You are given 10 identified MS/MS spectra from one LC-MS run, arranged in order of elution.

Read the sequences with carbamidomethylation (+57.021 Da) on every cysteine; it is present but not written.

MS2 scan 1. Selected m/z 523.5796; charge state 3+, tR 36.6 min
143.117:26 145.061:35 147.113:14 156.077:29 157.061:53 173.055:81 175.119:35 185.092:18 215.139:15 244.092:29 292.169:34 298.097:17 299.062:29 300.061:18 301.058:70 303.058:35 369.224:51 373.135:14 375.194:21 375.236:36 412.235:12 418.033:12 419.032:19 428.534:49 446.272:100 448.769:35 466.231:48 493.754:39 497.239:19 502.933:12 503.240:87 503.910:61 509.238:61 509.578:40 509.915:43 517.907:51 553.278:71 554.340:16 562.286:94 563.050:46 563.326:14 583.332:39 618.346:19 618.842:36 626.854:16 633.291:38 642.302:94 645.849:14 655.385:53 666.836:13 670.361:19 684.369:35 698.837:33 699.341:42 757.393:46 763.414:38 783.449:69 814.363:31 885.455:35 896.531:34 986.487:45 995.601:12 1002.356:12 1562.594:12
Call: [Carbamyl]-ELCHTQSSHASLR - confident, 99%
Modified residues: carbamylation on the N-terminus
Formula: C62H101N23O23S
Calculated mass: 1567.7161 Da
Precursor mass error: +0.5 ppm
Protein match: Ribosome-binding protein 1 (RRBP1, Q9P2E9)
What each peak is: 175.119 -> y1; 375.236 -> y3; 446.272 -> y4; 583.332 -> y5; 292.169 -> y5(2+); 670.361 -> y6; 757.393 -> y7; 885.455 -> y8; 986.487 -> y9; 493.754 -> y9(2+); 562.286 -> y10(2+); 375.194 -> y10(3+); 642.302 -> y11(2+); 428.534 -> y11(3+); 698.837 -> y12(2+); 466.231 -> y12(3+); 173.055 -> b1; 553.278 -> y10-H2O(2+); 633.291 -> y11-H2O(2+); 145.061 -> a1; 517.907 -> prec-NH3(3+); 699.341 -> y12(2+) M+1

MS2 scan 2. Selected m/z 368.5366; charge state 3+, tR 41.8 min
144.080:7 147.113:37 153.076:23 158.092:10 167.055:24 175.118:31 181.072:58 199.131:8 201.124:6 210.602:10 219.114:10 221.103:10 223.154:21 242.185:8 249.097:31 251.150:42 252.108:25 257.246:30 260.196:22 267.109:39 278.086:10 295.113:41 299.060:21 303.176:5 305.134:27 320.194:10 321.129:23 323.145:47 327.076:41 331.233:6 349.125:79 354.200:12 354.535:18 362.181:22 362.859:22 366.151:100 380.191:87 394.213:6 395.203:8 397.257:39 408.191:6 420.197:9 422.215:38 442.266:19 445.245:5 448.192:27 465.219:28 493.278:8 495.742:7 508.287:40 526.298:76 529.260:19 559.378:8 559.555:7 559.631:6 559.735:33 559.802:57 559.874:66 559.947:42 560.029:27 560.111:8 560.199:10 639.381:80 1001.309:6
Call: [Carbamyl]-HNAVIEHLK - confident, 99%
Modified residues: carbamylation on the N-terminus
Formula: C48H78N16O14
Calculated mass: 1102.5883 Da
Precursor mass error: -0.3 ppm
Protein match: Nucleosome-remodeling factor subunit BPTF (BPTF, Q12830)
What each peak is: 147.113 -> y1; 260.196 -> y2; 397.257 -> y3; 199.131 -> y3(2+); 526.298 -> y4; 639.381 -> y5; 320.194 -> y5(2+); 181.072 -> b1; 295.113 -> b2; 366.151 -> b3; 465.219 -> b4; 242.185 -> y2-H2O; 508.287 -> y4-H2O; 278.086 -> b2-NH3; 349.125 -> b3-NH3; 448.192 -> b4-NH3; 153.076 -> a1; 362.859 -> prec-NH3(3+); 223.154 -> internal HL-CO; 249.097 -> internal EH-H2O; 251.150 -> internal HL; 267.109 -> internal EH; 362.181 -> internal IEH-H2O; 380.191 -> internal IEH; 493.278 -> internal IEHL

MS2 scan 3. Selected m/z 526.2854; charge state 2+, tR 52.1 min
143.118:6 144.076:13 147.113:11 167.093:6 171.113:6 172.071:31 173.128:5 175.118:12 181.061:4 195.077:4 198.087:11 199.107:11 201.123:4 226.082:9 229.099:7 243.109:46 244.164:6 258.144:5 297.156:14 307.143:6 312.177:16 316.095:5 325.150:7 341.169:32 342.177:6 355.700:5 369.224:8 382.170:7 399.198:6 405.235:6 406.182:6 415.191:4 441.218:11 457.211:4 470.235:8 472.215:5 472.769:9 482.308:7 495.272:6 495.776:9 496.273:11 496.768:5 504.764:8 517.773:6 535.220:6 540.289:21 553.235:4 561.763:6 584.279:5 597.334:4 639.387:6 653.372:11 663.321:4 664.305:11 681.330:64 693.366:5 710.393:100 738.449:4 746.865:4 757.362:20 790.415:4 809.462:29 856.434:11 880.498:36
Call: [Carbamyl]-QAVGLVEHR - confident, 99%
Modified residues: carbamylation on the N-terminus
Formula: C44H74N16O14
Calculated mass: 1050.5570 Da
Precursor mass error: -0.8 ppm
Protein match: Unconventional prefoldin RPB5 interactor 1 (URI1, O94763)
What each peak is: 175.118 -> y1; 312.177 -> y2; 441.218 -> y3; 540.289 -> y4; 653.372 -> y5; 710.393 -> y6; 355.700 -> y6(2+); 809.462 -> y7; 405.235 -> y7(2+); 880.498 -> y8; 172.071 -> b1; 243.109 -> b2; 342.177 -> b3; 399.198 -> b4; 693.366 -> y6-NH3; 226.082 -> b2-NH3; 325.150 -> b3-NH3; 382.170 -> b4-NH3; 144.076 -> a1; 517.773 -> prec-NH3(2+); 143.118 -> internal AV-CO; 171.113 -> internal AV

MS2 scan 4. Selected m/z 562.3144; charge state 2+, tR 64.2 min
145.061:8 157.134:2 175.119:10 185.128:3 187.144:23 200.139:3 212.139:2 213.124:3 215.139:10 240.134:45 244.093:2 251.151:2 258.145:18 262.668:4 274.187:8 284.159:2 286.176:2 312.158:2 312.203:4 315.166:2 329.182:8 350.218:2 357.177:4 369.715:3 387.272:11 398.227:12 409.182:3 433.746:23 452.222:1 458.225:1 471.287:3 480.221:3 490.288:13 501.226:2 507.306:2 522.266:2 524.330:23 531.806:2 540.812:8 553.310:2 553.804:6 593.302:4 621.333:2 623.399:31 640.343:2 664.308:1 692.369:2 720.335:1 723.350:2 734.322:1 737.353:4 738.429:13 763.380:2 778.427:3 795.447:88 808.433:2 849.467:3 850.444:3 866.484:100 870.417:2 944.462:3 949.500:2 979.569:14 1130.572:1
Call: [Carbamyl]-TLAGDVHIVR - confident, 99%
Modified residues: carbamylation on the N-terminus
Formula: C48H82N16O15
Calculated mass: 1122.6146 Da
Precursor mass error: -0.3 ppm
Protein match: Vacuolar protein sorting-associated protein 29 (VPS29, Q9UBQ0)
What each peak is: 175.119 -> y1; 274.187 -> y2; 387.272 -> y3; 524.330 -> y4; 623.399 -> y5; 312.203 -> y5(2+); 738.429 -> y6; 369.715 -> y6(2+); 795.447 -> y7; 398.227 -> y7(2+); 866.484 -> y8; 433.746 -> y8(2+); 979.569 -> y9; 490.288 -> y9(2+); 145.061 -> b1; 258.145 -> b2; 329.182 -> b3; 501.226 -> b5; 737.353 -> b7; 850.444 -> b8; 507.306 -> y4-NH3; 778.427 -> y7-NH3; 240.134 -> b2-H2O; 553.310 -> prec-H2O(2+); 553.804 -> prec-NH3(2+); 157.134 -> internal LA-CO; 185.128 -> internal LA; 244.093 -> internal AGD; 251.151 -> internal HI; 350.218 -> internal VHI; 357.177 -> internal LAGD; 409.182 -> internal GDVH

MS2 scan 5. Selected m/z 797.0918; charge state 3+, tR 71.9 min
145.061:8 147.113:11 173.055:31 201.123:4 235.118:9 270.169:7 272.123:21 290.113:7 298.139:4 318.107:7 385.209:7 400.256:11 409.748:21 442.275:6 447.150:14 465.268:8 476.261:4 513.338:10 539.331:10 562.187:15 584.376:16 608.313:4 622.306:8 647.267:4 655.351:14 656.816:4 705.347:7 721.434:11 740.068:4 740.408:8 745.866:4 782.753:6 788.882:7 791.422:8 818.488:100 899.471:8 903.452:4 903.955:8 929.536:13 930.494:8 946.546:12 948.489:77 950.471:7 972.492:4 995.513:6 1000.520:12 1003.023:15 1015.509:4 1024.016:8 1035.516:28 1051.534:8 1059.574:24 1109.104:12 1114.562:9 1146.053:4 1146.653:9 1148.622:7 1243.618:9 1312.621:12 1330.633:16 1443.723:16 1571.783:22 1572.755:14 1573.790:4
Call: [Carbamyl]-EVINRPFTNESLQPHALGPVK - confident, 99%
Modified residues: carbamylation on the N-terminus
Formula: C106H169N31O32
Calculated mass: 2388.2550 Da
Precursor mass error: -0.6 ppm
Protein match: Kinesin-like protein KIF22 (KIF22, Q14807)
What each peak is: 147.113 -> y1; 400.256 -> y4; 513.338 -> y5; 584.376 -> y6; 721.434 -> y7; 818.488 -> y8; 409.748 -> y8(2+); 946.546 -> y9; 1146.653 -> y11; 1003.023 -> y18(2+); 1059.574 -> y19(2+); 1109.104 -> y20(2+); 173.055 -> b1; 272.123 -> b2; 385.209 -> b3; 655.351 -> b5; 899.471 -> b7; 1000.520 -> b8; 1114.562 -> b9; 1243.618 -> b10; 622.306 -> b10(2+); 1330.633 -> b11; 1443.723 -> b12; 1571.783 -> b13; 903.452 -> b15(2+); 995.513 -> b17(2+); 1024.016 -> b18(2+); 465.268 -> y9-NH3(2+); 1312.621 -> b11-H2O; 656.816 -> b11-H2O(2+); 1015.509 -> b18-NH3(2+); 145.061 -> a1; 791.422 -> prec-NH3(3+); 201.123 -> internal SL; 235.118 -> internal PH; 476.261 -> internal LQPH; 903.955 -> b15(2+) M+1

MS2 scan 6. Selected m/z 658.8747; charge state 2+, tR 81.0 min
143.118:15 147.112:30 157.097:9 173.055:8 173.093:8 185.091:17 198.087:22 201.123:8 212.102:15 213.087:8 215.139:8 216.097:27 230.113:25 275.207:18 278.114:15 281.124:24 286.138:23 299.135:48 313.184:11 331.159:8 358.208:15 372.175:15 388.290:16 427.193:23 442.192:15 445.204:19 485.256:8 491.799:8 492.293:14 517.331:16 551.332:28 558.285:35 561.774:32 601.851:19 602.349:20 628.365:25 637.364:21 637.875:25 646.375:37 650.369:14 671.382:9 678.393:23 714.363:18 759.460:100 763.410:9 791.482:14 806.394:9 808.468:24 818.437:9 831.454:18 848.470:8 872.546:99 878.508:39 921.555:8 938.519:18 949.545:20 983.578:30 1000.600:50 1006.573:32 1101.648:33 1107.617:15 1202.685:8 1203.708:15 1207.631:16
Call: [Carbamyl]-ATTQILEELKK - confident, 99%
Modified residues: carbamylation on the N-terminus
Formula: C57H101N15O20
Calculated mass: 1315.7347 Da
Precursor mass error: +0.1 ppm
Protein match: Centromere protein F (CENPF, P49454)
What each peak is: 147.112 -> y1; 275.207 -> y2; 388.290 -> y3; 517.331 -> y4; 646.375 -> y5; 759.460 -> y6; 872.546 -> y7; 1000.600 -> y8; 1101.648 -> y9; 551.332 -> y9(2+); 1202.685 -> y10; 601.851 -> y10(2+); 216.097 -> b2; 445.204 -> b4; 558.285 -> b5; 628.365 -> y5-H2O; 983.578 -> y8-NH3; 491.799 -> y8-H2O(2+); 492.293 -> y8-NH3(2+); 198.087 -> b2-H2O; 299.135 -> b3-H2O; 427.193 -> b4-H2O; 650.369 -> prec-NH3(2+); 212.102 -> internal TQ-H2O; 230.113 -> internal TQ; 331.159 -> internal TTQ; 372.175 -> internal LEE; 485.256 -> internal ILEE; 602.349 -> y10(2+) M+1

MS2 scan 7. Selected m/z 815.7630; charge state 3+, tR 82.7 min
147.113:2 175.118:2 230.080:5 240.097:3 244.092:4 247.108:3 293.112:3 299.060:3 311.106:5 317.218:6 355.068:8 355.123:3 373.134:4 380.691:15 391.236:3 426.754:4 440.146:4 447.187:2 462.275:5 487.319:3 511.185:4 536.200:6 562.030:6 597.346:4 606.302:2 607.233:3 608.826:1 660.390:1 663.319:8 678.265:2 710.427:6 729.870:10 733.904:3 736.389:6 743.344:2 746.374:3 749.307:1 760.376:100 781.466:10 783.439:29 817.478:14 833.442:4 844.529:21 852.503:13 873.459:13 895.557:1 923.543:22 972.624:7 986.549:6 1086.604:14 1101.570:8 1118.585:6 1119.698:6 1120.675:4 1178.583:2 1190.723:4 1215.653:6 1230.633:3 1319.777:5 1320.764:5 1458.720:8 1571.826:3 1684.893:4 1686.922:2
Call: RVVNQLAAAYEQDLLPGGCTLR at M+1 - fairly confident, 90%
Modified residues: only the fixed ones
Formula: C105H174N32O33S
Calculated mass: 2443.2642 Da
Protein match: Mitochondrial disaggregase (CLPB, Q9H078)
What each peak is: 175.118 -> y1; 606.302 -> y5; 663.319 -> y6; 760.376 -> y7; 380.691 -> y7(2+); 873.459 -> y8; 986.549 -> y9; 1101.570 -> y10; 597.346 -> b5; 710.427 -> b6; 781.466 -> b7; 391.236 -> b7(2+); 852.503 -> b8; 426.754 -> b8(2+); 923.543 -> b9; 462.275 -> b9(2+); 1086.604 -> b10; 1215.653 -> b11; 1458.720 -> b13; 729.870 -> b13(2+); 1571.826 -> b14; 1684.893 -> b15; 743.344 -> y7-NH3; 244.092 -> internal QD; 293.112 -> internal YE; 355.123 -> internal EQD-H2O; 373.134 -> internal EQD; 536.200 -> internal YEQD

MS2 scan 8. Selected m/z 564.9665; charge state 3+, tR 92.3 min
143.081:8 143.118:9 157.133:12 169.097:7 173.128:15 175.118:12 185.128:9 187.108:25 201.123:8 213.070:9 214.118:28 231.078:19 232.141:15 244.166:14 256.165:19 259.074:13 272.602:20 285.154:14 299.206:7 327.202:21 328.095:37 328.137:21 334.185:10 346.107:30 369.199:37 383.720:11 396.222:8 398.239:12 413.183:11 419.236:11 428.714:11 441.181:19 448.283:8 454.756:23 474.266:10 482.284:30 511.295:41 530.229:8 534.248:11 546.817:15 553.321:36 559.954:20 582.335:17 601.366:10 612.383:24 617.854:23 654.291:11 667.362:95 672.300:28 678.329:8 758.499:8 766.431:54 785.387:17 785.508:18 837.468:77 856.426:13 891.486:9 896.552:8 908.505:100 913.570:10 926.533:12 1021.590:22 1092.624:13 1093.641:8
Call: CPSIAAAIAAVNALHGR at M+1 - fairly confident, 90%
Modified residues: only the fixed ones
Formula: C72H122N24O21S
Calculated mass: 1690.8937 Da
Protein match: RNA-binding protein 39 (RBM39, Q14498)
What each peak is: 175.118 -> y1; 232.141 -> y2; 369.199 -> y3; 482.284 -> y4; 553.321 -> y5; 667.362 -> y6; 334.185 -> y6(2+); 766.431 -> y7; 383.720 -> y7(2+); 837.468 -> y8; 419.236 -> y8(2+); 908.505 -> y9; 454.756 -> y9(2+); 1021.590 -> y10; 511.295 -> y10(2+); 1092.624 -> y11; 546.817 -> y11(2+); 582.335 -> y12(2+); 617.854 -> y13(2+); 891.486 -> y9-NH3; 143.081 -> internal AA; 157.133 -> internal IA-CO; 173.128 -> internal SI-CO; 185.128 -> internal IA; 201.123 -> internal SI; 214.118 -> internal VN; 256.165 -> internal IAA; 285.154 -> internal AVN; 327.202 -> internal IAAA; 398.239 -> internal VNAL

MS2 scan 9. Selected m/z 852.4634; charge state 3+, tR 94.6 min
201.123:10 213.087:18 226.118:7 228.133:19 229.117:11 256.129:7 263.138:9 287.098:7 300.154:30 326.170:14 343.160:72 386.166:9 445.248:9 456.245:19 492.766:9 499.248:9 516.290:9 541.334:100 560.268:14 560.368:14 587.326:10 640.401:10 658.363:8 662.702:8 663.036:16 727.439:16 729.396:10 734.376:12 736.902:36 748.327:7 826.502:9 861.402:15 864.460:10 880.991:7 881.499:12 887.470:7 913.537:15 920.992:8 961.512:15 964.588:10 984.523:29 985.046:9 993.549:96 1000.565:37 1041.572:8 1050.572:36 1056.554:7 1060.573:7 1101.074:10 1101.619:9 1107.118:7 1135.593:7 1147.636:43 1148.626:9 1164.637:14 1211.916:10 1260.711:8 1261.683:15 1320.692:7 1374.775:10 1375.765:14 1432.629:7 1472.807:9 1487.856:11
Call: [Carbamyl]-ALDINPQSSVLLCHIGVVQHALK - fairly confident, 90%
Modified residues: carbamylation on the N-terminus
Formula: C112H187N33O33S
Calculated mass: 2554.3690 Da
Precursor mass error: -0.2 ppm
Protein match: Cell division cycle protein 27 homolog (CDC27, P30260)
What each peak is: 964.588 -> y9; 1261.683 -> y11; 1374.775 -> y12; 1487.856 -> y13; 880.991 -> y16(2+); 993.549 -> y18(2+); 1050.572 -> y19(2+); 1107.118 -> y20(2+); 1164.637 -> y21(2+); 228.133 -> b2; 343.160 -> b3; 456.245 -> b4; 985.046 -> y18-NH3(2+); 1041.572 -> y19-H2O(2+); 499.248 -> internal PQSSV; 881.499 -> y16(2+) M+1

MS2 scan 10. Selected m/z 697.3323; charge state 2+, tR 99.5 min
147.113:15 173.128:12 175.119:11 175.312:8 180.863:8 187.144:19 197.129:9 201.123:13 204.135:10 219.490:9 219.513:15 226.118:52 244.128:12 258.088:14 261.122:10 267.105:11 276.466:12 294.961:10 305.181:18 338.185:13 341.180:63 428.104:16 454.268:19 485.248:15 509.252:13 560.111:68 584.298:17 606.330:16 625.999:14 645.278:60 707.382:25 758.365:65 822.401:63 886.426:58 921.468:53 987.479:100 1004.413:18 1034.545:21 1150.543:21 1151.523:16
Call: [Carbamyl]-SLYTQLCFYR - confident, 99%
Modified residues: carbamylation on the N-terminus
Formula: C63H92N16O18S
Calculated mass: 1392.6496 Da
Precursor mass error: +0.3 ppm
Protein match: DNA polymerase alpha catalytic subunit (POLA1, P09884)
What each peak is: 175.119 -> y1; 338.185 -> y2; 485.248 -> y3; 645.278 -> y4; 758.365 -> y5; 886.426 -> y6; 987.479 -> y7; 1150.543 -> y8; 244.128 -> b2; 226.118 -> b2-H2O

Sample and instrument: The material is from Homo sapiens. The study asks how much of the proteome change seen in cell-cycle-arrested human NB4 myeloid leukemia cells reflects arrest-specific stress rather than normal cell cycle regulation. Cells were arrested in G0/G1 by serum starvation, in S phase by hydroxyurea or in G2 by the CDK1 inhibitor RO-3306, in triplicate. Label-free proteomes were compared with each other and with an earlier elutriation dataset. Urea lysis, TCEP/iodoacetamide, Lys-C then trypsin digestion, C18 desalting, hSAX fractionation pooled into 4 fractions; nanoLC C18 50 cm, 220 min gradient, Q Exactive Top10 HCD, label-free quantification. Enzyme used for proteolysis: trypsin. The fragments were produced by HCD.